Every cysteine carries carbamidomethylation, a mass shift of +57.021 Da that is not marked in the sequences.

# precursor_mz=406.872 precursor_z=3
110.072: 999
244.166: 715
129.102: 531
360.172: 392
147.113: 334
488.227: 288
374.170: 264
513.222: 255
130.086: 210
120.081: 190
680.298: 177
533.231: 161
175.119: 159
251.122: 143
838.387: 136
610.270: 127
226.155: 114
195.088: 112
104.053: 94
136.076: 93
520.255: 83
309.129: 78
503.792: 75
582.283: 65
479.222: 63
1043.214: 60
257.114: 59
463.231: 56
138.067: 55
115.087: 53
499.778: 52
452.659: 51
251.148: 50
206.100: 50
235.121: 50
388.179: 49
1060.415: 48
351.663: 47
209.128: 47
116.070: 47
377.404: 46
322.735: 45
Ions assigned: [(147.113, "y1"), (244.166, "y2"), (195.088, "b2"), (309.129, "b3"), (513.222, "b5"), (257.114, "b5 2+"), (610.270, "b6"), (374.170, "b7 2+"), (488.227, "b9 2+"), (129.102, "y1-H2O"), (130.086, "y1-NH3"), (226.155, "y2-H2O"), (479.222, "b9-H2O 2+"), (235.121, "int PH"), (463.231, "int PHLD"), (110.072, "imm H"), (120.081, "imm F")]
Suggested sequence: HGNFGPHLDPK
Est. probability: 99%
Calculated monoisotopic mass: 1217.5942 Da | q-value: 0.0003

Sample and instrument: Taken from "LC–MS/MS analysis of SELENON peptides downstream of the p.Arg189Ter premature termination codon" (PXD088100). The origin of the sample is Homo sapiens. Conditions of this sample: strain: HEK293; material: cultured cells; genotype: expressing SELENON R189* nonsense variant (FLAG-tagged); treatment: sodium selenite; dose: 1 µM; extract: whole-cell lysate, gel-separated. Enzymatic digestion was performed using trypsin. Instrument and fragmentation method: Q Exactive, HCD.